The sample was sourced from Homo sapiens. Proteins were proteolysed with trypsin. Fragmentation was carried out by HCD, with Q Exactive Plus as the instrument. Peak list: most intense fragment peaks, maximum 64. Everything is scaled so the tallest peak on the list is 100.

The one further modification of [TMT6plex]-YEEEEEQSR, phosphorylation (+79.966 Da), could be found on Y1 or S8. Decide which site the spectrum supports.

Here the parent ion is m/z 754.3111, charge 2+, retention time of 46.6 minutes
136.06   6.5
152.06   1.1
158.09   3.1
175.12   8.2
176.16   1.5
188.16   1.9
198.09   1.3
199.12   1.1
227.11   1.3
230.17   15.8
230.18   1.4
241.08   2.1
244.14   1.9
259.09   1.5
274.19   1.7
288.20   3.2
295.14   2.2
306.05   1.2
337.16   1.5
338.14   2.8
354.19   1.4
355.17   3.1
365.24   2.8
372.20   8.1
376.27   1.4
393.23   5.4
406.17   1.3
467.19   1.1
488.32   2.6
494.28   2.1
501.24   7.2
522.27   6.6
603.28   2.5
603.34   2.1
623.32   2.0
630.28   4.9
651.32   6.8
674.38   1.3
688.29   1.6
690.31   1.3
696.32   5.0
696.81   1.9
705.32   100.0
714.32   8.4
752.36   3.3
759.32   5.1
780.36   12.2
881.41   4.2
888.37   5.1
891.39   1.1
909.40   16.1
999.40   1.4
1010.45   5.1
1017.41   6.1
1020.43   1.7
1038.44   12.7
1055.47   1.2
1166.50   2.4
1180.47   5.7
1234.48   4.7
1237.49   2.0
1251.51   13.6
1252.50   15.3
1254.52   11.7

With the modification at S8, the peptide reads [TMT6plex]-YEEEEEQS[Phospho]R. Checked against b4 at 780.36, b5 at 909.40 and b6 at 1038.44: S8 fits, no fit for Y1.

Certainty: 99%
Fragment annotation: y1-NH3 at 158.09, y1 at 175.12, cleaved tag at 230.17, int(EE-H2O) at 241.08, y2-H3PO4 at 244.14, int(EE) at 259.09, a1 at 365.24, y3-H3PO4 at 372.20, b1 at 393.23, a2 at 494.28, y4-H3PO4 at 501.24, b2 at 522.27, a3 at 623.32, y5-H3PO4 at 630.28, b3 at 651.32, precursor-H3PO4^2+ at 705.32, a4 at 752.36, y6-H3PO4 at 759.32, b4 at 780.36, a5 at 881.41, y7-H3PO4 at 888.37, b5-H2O at 891.39, b5 at 909.40, a6 at 1010.45, y8-H3PO4 at 1017.41, b6-H2O at 1020.43, b6 at 1038.44, b7 at 1166.50